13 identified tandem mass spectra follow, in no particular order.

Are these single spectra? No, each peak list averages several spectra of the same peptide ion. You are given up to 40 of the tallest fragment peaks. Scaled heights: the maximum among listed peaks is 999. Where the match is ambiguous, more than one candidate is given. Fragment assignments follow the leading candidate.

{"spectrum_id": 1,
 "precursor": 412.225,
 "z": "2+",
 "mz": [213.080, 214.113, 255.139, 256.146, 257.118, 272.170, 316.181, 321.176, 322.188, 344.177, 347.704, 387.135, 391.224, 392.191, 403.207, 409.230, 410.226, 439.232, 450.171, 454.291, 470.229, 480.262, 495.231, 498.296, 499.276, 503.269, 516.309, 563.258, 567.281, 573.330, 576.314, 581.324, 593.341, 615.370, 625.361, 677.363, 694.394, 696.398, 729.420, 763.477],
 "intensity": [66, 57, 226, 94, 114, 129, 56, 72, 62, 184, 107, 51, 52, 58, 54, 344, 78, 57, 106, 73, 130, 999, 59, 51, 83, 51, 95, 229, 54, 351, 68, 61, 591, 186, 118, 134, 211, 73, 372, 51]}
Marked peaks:
y2+ +PR	272.170
y3+ +H	409.230
y4+ +A	480.262
y5+ +L	593.341
y6+ +T	694.394
y6++	347.704
b3+ +[Acetyl]-STL	344.177
y2-NH3+	255.139
y3-NH3+	392.191
y5-NH3+	576.314
y6-NH3+	677.363
b2-H2O+	213.080
a3+	316.181
p-H2O++	403.207
int. LAH	322.188
y2-NH3+ 13C	256.146
Candidate peptides:
* [Acetyl]-STLAHPR 0.99
Residues the ladder does not order: P6-R7

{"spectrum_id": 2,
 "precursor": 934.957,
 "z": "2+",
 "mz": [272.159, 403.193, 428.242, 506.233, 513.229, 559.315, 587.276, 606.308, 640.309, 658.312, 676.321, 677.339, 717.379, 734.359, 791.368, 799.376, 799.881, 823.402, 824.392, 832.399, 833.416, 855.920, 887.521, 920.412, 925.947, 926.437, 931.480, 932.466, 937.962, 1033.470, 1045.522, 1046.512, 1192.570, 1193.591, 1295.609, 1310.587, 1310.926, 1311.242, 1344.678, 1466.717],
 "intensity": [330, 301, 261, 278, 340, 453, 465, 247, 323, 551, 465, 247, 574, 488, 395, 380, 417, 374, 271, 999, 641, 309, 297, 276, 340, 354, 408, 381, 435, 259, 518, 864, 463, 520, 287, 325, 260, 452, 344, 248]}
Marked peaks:
y5+	559.315
y7+ +SA	717.379
y8+ +D	832.399
y9+ +V	931.480
y10+ +N[Deamidated]	1046.512
y11+ +F	1193.591
y14+ +TTA	1466.717
y15++ +M	799.376
y16++ +L	855.920
b3+ +SAL	272.159
b4+ +M	403.193
b7+ +TTA	676.321
b8+ +F	823.402
b13+	1310.587
b6-H2O+	587.276
b7-H2O+	658.312
b9-H2O+	920.412
p-H2O++	925.947
p-NH3++	926.437
y15++ 13C	799.881
b8+ 13C	824.392
y8+ 13C	833.416
Candidate peptides:
* SALMTTAFN[Deamidated]VDSAGDVIR 0.99
Residues the ladder does not order: S1-A2, T5-A7, S12-A13, G14-R18

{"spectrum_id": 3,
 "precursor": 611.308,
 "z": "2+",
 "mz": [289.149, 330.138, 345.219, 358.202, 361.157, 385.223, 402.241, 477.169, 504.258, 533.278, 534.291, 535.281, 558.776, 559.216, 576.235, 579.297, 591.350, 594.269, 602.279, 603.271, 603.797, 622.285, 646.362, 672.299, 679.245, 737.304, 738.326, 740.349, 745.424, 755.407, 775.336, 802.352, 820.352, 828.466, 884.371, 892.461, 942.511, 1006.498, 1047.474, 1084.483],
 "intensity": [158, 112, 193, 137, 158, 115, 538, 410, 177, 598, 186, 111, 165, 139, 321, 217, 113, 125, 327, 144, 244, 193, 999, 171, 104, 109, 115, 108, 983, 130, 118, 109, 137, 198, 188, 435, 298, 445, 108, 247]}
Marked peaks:
y3+ +GLR	345.219
y4+ +G	402.241
y5+ +M	533.278
y6+ +L	646.362
y7+ +V	745.424
y8+ +M[Oxidation]	892.461
y9+ +N	1006.498
b3+ +SQN	330.138
b4+ +M[Oxidation]	477.169
b5+ +V	576.235
b7+ +LM	820.352
b10+ +GGL	1047.474
y8-CH4SO+	828.466
y9-CH4SO+	942.511
b5-NH3+	559.216
b6-NH3+	672.299
b7-H2O+	802.352
p-CH4SO++	579.297
Candidate peptides:
* SQNM[Oxidation]VLMGGLR 0.99
Residues the ladder does not order: S1-Q2, G9-L10

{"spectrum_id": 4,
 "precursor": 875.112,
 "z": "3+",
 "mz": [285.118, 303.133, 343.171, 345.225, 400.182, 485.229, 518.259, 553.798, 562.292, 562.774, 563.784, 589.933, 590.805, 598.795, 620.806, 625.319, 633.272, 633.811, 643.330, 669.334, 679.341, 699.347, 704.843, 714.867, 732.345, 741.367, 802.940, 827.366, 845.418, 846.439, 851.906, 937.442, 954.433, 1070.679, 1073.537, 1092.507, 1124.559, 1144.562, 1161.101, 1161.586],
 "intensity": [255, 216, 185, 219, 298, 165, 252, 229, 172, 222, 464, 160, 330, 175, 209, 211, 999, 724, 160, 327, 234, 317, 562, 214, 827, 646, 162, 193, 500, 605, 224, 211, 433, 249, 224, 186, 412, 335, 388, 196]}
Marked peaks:
y4+	518.259
y5+ +D	633.272
y6+ +V	732.345
y7+ +L	845.418
y9+ +DL	1073.537
y10+ +A	1144.562
y13++ +AAA	679.341
y14++ +A	714.867
y24++	1161.101
b4+	303.133
b5+ +P	400.182
b11+	954.433
b13+ +LG	1124.559
y10-H2O++	563.784
y15-H2O++	741.367
b4-H2O+	285.118
y24++ 13C	1161.586
Candidate peptides:
* SGSAPPTVEGALGAAAAAADLLVDDDLR 0.90
Residues the ladder does not order: S1-A4, P6-A11, L12-G13, D20-L21, D25-R28

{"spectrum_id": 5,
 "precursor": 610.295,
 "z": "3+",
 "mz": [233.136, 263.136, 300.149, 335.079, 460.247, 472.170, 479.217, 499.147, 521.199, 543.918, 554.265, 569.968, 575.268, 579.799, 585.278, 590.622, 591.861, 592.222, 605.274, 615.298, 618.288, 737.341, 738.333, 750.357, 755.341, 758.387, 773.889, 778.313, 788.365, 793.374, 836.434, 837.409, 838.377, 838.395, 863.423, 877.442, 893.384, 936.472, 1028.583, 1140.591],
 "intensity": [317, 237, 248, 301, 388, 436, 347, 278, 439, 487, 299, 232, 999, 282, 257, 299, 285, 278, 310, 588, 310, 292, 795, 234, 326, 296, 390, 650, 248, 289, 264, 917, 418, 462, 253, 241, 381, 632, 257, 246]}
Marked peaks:
y4+	460.247
y5+ +D	575.268
y6+ +Y	738.333
y7+ +V	837.409
y8+ +V	936.472
b7+	615.298
b9+ +YD	893.384
y14-H2O++	755.341
Candidate peptides:
* TSLAANGYDVVYDIN[Deamidated]GR 0.90
Residues the ladder does not order: T1-G7, Y8-D9, I14-R17

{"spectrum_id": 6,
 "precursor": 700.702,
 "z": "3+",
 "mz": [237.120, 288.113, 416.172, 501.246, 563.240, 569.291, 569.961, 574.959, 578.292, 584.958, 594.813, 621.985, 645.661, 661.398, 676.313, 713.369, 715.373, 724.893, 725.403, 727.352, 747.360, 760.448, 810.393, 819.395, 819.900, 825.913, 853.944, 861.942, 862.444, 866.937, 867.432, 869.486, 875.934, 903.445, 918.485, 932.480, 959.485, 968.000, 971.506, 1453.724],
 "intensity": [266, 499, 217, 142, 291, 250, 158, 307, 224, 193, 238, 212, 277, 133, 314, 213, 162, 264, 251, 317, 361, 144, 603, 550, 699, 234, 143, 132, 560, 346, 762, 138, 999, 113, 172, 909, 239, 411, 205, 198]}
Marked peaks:
y2+ +AF	237.120
y7+	760.448
y17++	971.506
b3+ +TGE	288.113
b4+ +Q	416.172
b5+ +F	563.240
b6+ +L	676.313
b7+ +A	747.360
b9+ +GV	903.445
b13+	1453.724
b13++	727.352
b15++ +PS	819.395
b16++ +I	875.934
b17++ +L	932.480
b18++ +A	968.000
b15-H2O++	810.393
b16-H2O++	866.937
b16-NH3++	867.432
b18-NH3++	959.485
b15++ 13C	819.900
Candidate peptides:
* TGEQFLAGVYHHLPSILAF 0.99
Residues the ladder does not order: T1-G2, G8-V9, Y10-H12, P14-S15

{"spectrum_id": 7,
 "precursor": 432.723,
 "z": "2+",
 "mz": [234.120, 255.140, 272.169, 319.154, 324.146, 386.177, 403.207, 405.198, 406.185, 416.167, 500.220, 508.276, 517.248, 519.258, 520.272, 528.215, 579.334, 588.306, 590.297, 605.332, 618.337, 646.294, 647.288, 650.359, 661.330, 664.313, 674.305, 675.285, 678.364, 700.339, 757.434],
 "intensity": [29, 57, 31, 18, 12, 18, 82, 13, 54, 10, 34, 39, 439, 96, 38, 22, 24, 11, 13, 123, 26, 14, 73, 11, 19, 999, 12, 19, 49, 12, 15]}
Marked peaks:
y2+ +PR	272.169
y3+ +M	403.207
y4+ +N	517.248
y5+ +F	664.313
y2-NH3+	255.140
y3-NH3+	386.177
y4-NH3+	500.220
y5-NH3+	647.288
y5-NH3++	324.146
Candidate peptides:
* SLFNMPR 0.99
Residues the ladder does not order: S1-L2, P6-R7

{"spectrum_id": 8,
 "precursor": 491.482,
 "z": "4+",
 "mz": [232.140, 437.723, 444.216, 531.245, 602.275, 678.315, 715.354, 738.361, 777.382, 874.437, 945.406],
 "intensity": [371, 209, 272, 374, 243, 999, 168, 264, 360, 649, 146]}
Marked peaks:
y2+ +GR	232.140
y4+ +PD	444.216
y5+ +S	531.245
y6+ +F	678.315
y7+ +V	777.382
y8+ +P	874.437
y8++	437.723
y14++	738.361
Candidate peptides:
* SGDDLGGHVNHPVFSPDGR 0.90
Residues the ladder does not order: S1-L5, G6-H11, P16-D17, G18-R19

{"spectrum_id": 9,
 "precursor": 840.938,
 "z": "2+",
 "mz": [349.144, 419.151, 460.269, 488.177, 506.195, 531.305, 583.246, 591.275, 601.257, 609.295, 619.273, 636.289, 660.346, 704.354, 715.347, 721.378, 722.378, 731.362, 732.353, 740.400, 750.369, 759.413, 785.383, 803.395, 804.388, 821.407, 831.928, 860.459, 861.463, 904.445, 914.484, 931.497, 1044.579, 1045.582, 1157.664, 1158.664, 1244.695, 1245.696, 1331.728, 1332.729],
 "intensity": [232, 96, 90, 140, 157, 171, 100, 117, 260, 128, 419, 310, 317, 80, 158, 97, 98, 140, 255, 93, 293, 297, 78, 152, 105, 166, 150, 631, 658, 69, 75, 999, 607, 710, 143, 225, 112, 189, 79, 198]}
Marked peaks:
y4+	460.269
y5+ +A	531.305
y6+ +E	660.346
y7+ +V	759.413
y8+ +T	860.459
y9+ +A	931.497
y10+ +L	1044.579
y11+ +L	1157.664
y12+ +S	1244.695
y13+ +S	1331.728
b4-H2O+	419.151
b7-H2O+	732.353
p-H2O++	831.928
y8+ 13C	861.463
y10+ 13C	1045.582
Candidate peptides:
* SN[Deamidated]FSSLLATVEAELAK 0.99
Residues the ladder does not order: S1-F3, E13-K16

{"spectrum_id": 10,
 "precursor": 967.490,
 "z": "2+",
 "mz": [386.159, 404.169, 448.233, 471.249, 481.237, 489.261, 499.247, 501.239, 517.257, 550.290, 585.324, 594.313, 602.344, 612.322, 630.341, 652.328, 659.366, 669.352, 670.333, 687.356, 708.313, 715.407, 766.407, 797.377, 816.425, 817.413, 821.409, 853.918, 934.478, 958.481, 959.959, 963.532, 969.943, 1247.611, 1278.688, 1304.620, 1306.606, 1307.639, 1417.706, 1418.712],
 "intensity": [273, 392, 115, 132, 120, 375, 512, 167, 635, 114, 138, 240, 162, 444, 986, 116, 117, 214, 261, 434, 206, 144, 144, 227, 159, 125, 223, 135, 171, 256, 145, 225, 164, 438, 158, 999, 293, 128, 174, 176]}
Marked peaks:
y3+ +C[Carbamidomethyl]LR	448.233
y5+ +EM	708.313
y6+ +I	821.409
y7+ +L	934.478
y10+ +PSE	1247.611
y11+ +G	1304.620
y12+ +L	1417.706
y14++ +TL	816.425
b4+	404.169
b5+ +L	517.257
b6+ +L	630.341
b7+ +G	687.356
b4-H2O+	386.159
b5-H2O+	499.247
b6-H2O+	612.322
b7-H2O+	669.352
b7-NH3+	670.333
b8-H2O+	766.407
a5+	489.261
a6+	602.344
a7+	659.366
p-H2O++	958.481
y12+ 13C	1418.712
Candidate peptides:
* STNTLLGPSELIEMC[Carbamidomethyl]LR 0.99
Residues the ladder does not order: S1-N3, P8-E10, E13-M14, C15-R17

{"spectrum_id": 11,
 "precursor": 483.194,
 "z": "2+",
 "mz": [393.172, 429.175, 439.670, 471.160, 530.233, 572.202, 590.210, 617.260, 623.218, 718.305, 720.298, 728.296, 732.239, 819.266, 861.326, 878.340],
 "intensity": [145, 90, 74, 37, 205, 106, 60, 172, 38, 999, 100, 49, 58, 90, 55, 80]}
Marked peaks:
y3+ +MDK	393.172
y4+ +H	530.233
y5+ +S	617.260
y6+ +T	718.305
y7+ +C[Carbamidomethyl]	878.340
y7++	439.670
b7+	819.266
int. SHMD	471.160
Candidate peptides:
* SC[Carbamidomethyl]TSHMDK 0.99
Residues the ladder does not order: M6-D7

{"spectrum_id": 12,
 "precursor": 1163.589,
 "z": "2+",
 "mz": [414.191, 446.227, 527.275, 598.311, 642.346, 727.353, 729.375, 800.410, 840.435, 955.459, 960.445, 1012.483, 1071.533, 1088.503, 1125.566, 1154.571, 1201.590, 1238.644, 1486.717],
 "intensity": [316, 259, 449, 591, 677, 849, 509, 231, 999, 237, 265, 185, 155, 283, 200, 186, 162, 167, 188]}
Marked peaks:
y4+	446.227
y6+ +PV	642.346
y7+ +S	729.375
y8+ +A	800.410
y9+ +C[Carbamidomethyl]	960.445
y10+ +Q	1088.503
y11+ +L	1201.590
y14+ +N[Deamidated]GL	1486.717
y21++	1071.533
b5+	414.191
b6+ +L	527.275
b7+ +A	598.311
b8+ +E	727.353
b9+ +L	840.435
b10+ +N[Deamidated]	955.459
b11+ +G	1012.483
b12+ +L	1125.566
b13+ +L	1238.644
p-H2O++	1154.571
Candidate peptides:
* SPSAALAELN[Deamidated]GLLQC[Carbamidomethyl]ASPVEAAR 0.99
Residues the ladder does not order: S1-P2, S3-A5, P18-V19, E20-R23

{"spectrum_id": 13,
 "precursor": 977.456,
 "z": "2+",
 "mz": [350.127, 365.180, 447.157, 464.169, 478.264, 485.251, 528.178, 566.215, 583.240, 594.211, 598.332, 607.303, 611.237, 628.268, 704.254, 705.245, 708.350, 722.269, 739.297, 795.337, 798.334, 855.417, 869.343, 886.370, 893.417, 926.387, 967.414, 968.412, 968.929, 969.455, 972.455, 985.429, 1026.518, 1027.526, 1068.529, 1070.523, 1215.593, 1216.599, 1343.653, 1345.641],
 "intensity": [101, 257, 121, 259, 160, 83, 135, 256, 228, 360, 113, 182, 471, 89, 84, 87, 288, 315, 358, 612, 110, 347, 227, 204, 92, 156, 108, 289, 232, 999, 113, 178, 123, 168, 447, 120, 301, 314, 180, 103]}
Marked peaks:
y3+ +MSK	365.180
y4+ +I	478.264
y5+ +E	607.303
y6+ +T	708.350
y7+ +F	855.417
y8+ +N	969.455
y9+ +V	1068.529
y10+ +F	1215.593
y11+ +Q	1343.653
b3+ +SFD	350.127
b4+ +N	464.169
b5+ +F	611.237
b6+ +Q	739.297
b7+ +F	886.370
b8+ +V	985.429
b5-NH3+	594.211
b6-NH3+	722.269
b7-NH3+	869.343
b8-H2O+	967.414
a5+	583.240
p-NH3++	968.929
y10+ 13C	1216.599
Candidate peptides:
* SFDNFQFVNFTEIMSK 0.99
Residues the ladder does not order: S1-D3, M14-K16

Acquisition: Material from Zea mays was analysed. Fragmentation used: CID.